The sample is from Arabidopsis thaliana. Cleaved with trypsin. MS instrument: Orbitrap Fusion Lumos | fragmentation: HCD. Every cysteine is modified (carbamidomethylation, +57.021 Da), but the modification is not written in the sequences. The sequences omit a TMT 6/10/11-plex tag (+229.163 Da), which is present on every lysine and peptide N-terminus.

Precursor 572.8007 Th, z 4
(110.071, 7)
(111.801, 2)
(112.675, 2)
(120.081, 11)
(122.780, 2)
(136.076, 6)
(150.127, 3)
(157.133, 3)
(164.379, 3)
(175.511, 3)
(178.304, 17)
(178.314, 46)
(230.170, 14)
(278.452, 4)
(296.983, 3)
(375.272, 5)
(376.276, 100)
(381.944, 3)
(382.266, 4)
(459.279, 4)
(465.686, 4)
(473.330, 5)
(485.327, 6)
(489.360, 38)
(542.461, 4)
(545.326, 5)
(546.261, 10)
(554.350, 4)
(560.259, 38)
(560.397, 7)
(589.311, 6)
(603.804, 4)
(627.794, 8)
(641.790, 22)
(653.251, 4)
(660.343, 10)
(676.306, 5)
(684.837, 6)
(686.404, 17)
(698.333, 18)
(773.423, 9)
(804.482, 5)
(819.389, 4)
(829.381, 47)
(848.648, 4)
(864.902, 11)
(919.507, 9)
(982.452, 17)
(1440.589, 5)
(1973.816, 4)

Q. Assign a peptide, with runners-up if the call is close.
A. TQAECYHYLFDAAIK - 99%

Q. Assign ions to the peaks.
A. y1+ at 376.28, y2+ at 489.36, y3+ at 560.40, b2+ at 459.28, b5+ at 819.39, b6+ at 982.45, b7++ at 560.26, b8++ at 641.79, b9++ at 698.33, b11++ at 829.38, b12++ at 864.90, imm(H) at 110.07, imm(F) at 120.08, imm(Y) at 136.08, tag ion at 230.17

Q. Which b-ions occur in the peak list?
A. b2, b5, b6, b7, b8, b9, b11 and b12.

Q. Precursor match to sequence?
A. With a calculated m/z of 572.8001, the error comes to +1.1 ppm.

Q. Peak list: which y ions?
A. y1, y2 and y3.

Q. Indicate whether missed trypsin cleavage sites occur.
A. The peptide contains none.